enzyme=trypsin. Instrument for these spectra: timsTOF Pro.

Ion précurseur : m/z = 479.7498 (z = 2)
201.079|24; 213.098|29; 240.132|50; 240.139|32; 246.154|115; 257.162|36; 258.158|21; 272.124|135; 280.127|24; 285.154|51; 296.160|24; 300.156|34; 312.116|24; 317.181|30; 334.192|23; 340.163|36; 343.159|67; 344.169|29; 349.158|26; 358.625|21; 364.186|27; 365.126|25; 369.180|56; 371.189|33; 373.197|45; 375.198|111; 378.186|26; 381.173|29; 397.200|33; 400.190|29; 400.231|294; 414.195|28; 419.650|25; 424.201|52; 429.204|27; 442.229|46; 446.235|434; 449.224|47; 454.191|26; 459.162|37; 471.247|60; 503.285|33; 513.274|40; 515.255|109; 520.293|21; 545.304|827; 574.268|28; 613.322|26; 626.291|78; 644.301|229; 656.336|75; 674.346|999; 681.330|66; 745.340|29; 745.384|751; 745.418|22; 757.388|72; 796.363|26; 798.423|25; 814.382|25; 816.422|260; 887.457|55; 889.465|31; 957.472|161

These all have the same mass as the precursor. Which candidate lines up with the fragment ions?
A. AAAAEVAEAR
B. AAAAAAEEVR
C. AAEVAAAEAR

Best fit: A

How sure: almost certain
Interpreted peaks:
- y(2), 246.154
- y(3), 375.198
- y(4), 446.235
- y(5), 545.304
- y(6), 674.346
- y(7), 745.384
- y(7)++, 373.197
- y(8), 816.422
- y(9), 887.457
- b(4), 285.154
- b(5), 414.195
- y(4)-NH3, 429.204
- y(6)-H2O, 656.336
- y(7)-H2O++, 364.186
- a(4), 257.162
- internal AAE, 272.124
- internal AEV, 300.156
- internal AAAE, 343.159
- internal AAEV, 371.189